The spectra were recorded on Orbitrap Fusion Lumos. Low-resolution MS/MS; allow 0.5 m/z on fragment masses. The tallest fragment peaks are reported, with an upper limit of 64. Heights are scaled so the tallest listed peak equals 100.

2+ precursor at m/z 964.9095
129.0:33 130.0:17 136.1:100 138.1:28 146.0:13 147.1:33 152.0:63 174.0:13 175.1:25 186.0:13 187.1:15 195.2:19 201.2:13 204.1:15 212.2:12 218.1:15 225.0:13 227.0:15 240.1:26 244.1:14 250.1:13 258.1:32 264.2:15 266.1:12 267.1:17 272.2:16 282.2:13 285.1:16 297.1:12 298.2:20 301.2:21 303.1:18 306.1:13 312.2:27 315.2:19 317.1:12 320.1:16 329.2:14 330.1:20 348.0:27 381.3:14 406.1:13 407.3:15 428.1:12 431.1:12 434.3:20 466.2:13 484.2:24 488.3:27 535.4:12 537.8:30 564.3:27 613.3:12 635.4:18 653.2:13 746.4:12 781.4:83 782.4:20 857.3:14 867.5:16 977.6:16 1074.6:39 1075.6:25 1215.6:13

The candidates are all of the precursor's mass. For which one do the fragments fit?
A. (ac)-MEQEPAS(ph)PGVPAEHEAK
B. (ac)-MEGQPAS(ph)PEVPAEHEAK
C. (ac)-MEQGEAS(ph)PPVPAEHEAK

C, (ac)-MEQGEAS(ph)PPVPAEHEAK.

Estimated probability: 0.99
Interpreted peaks: 781.4 y7, 1074.6 y10, 129.0 y1-H2O, 147.1 y1, 537.8 y10 2+, 488.3 b4, 1075.6 y10 isotope, 484.2 y4, 782.4 y7 isotope, 303.1 b2, 285.1 b2-H2O, 977.6 y9, 218.1 y2, 329.2 y3-H2O, 174.0 b1, 466.2 y4-H2O, 146.0 a1, 431.1 b3, 613.3 y5